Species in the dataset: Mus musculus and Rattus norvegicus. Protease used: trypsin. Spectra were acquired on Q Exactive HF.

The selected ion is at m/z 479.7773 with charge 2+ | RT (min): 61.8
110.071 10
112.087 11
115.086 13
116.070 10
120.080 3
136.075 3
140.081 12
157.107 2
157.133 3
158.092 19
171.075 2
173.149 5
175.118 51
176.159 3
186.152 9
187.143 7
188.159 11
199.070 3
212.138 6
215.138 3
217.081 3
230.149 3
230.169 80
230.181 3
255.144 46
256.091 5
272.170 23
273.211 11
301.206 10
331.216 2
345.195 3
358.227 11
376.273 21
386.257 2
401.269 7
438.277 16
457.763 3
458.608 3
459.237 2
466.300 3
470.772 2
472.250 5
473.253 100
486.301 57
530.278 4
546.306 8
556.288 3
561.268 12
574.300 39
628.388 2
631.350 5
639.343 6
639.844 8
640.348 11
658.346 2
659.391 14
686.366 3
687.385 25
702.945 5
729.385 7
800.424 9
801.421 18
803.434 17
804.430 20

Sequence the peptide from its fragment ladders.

Charge 2+ and m/z 479.7773 put the neutral mass of the precursor at 957.540 Da.

y-ion ladder, read starting at the C-terminus, from H2O plus a proton (19.018):
y1 175.118: +156.100 = R
y2 272.170: +97.052 = P
y4 486.301: +214.131 = maybe L/I + T; order not shown
y6 658.346: +172.045 = maybe D + G; order not shown
From the final y ion to the full peptide (MH+): 300.20 = A with the terminal +229.16

b series from the N-terminal end, starting value H+ (1.007):
b1 301.206: +300.199 = A with the terminal +229.16
b2 358.227: +57.021 = G
b3 473.253: +115.026 = D
b4 574.300: +101.047 = T
b5 687.385: +113.085 = L/I
Last b ion to MH+ minus water: 253.15 = maybe P + R; order not shown

This spectrum was matched to (tmt)-AGDTIPR, which has a computed mass of 957.545 Da. The steps do not tell L from I, so the letters chosen there are not shown by the ladders.

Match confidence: 0.99
Annotation:
112.087 immonium R-NH3
157.107 y(1)-H2O
158.092 y(1)-NH3
175.118 y(1)
187.143 internal TI-CO
199.070 internal DT-H2O
215.138 internal TI
217.081 internal DT
230.169 whole tag
255.144 y(2)-NH3
272.170 y(2)
273.211 a(1)
301.206 b(1)
358.227 b(2)
470.772 prec-H2O++
473.253 b(3)
486.301 y(4)
546.306 a(4)
556.288 b(4)-H2O
574.300 b(4)
658.346 y(6)
659.391 a(5)
687.385 b(5)